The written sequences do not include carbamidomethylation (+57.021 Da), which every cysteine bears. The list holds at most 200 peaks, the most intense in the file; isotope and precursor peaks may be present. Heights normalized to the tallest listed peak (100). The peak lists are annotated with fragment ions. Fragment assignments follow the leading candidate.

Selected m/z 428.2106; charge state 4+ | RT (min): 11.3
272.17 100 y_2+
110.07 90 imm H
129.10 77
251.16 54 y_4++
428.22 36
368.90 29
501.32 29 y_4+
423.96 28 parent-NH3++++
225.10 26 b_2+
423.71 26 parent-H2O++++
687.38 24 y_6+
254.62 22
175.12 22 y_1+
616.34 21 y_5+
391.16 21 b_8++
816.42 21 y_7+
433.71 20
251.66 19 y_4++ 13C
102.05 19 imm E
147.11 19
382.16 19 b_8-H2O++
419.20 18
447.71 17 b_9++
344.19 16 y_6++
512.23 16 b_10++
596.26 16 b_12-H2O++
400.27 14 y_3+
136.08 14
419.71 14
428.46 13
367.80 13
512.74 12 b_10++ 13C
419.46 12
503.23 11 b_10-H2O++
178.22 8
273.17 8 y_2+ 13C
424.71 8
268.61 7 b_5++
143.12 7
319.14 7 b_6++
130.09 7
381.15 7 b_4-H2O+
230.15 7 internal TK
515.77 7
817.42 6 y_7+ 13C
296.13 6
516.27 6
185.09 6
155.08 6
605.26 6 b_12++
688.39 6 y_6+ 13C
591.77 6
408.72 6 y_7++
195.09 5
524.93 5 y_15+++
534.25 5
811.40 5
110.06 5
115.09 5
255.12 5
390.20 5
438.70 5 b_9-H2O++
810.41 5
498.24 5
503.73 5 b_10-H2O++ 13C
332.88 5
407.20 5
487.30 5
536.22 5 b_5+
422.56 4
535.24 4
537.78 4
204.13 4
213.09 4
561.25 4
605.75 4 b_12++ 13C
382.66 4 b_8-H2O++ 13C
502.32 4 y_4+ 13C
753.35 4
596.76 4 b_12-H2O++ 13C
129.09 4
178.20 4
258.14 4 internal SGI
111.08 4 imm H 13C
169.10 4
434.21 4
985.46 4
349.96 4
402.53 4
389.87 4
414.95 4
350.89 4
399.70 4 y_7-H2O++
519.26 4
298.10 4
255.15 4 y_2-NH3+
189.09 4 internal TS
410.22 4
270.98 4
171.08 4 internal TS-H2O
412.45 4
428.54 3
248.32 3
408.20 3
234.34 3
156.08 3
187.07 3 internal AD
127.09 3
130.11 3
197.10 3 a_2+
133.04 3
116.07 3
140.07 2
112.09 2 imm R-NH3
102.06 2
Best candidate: HSSSHTSGIEADTKPR
Reliability: firm, 99%
PTMs: none | Theoretical neutral mass: 1708.8129 Da | Mass error: +0.2 ppm | Share of listed intensity explained: 58% | Residues whose order the peaks leave open: S3-H5, S7-G8

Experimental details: Synthetic tryptic peptide pools, 1 h LC gradient, Orbitrap Fusion Lumos, DDA with HCD, ion trap CID, ETD fragmentation methods. Sample conditions: run type: standard; material: synthetic tryptic peptide pool. Note that fragmentation was by HCD. No biological sample was used; the peptides were synthesised.